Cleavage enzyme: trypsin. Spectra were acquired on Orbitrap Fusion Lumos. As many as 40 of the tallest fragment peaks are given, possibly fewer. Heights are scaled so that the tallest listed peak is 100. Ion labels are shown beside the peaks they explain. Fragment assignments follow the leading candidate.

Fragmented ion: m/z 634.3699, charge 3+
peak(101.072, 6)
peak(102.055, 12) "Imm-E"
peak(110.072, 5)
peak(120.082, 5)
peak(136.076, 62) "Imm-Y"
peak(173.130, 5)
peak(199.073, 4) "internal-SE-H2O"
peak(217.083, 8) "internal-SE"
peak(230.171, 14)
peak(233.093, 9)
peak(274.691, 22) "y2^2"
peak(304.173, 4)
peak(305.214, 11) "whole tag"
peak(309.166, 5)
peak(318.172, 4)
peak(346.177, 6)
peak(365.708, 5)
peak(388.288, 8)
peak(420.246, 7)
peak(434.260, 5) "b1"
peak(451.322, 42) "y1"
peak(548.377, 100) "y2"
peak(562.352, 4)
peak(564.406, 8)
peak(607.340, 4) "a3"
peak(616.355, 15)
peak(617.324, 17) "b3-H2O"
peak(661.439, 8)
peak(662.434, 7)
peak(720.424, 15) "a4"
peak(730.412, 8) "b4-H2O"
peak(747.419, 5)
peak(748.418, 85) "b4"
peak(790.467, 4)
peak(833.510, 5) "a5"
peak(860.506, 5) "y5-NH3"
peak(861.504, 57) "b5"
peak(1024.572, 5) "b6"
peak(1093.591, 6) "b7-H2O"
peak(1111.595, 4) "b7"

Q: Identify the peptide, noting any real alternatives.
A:
1. (tmtpro)-ENSLLYSEIPK(tmtpro) | 99%

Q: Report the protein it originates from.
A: Dipeptidyl peptidase 9 (Dpp9, Q8BVG4), residues 82 to 92.